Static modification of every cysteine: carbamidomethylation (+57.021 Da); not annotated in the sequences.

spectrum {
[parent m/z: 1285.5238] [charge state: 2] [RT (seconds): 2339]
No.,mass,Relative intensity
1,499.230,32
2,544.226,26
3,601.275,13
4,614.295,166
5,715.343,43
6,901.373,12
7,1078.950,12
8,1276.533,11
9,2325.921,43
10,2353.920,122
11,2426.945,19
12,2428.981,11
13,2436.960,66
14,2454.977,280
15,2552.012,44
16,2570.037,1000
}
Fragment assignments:
ion	m/z
y6	614.295
y7 +T	715.343
b5	544.226
b8 +EID	901.373
b21	2353.920
b22 +T	2454.977
y5-H2O	499.230
b22-H2O	2436.960
a21	2325.921
precursor	2570.037
Shortlist:
- GDLEEEIDDDEDHVDETPGGWTP [90%]
Modified residues: none | Elemental formula: C107H152N26O48 | Theoretical neutral mass: 2569.0252 Da | Share of listed intensity explained: 94% | Protein: GTPase Obg/CgtA (cgtA, B8GYI7) | Protein positions: 332-354 | Taxon: Caulobacter vibrioides | Observed mass: 2569.033 Da | Residues the ladder does not order: G1-E5, E6-D8, D9-E16, P18-W21

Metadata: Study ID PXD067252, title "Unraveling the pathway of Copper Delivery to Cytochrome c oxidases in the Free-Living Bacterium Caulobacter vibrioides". The analysed material came from Caulobacter vibrioides NA1000. Sample details: strain: NA1000; material: whole cells. Proteolysis: trypsin. Recorded on timsTOF Pro.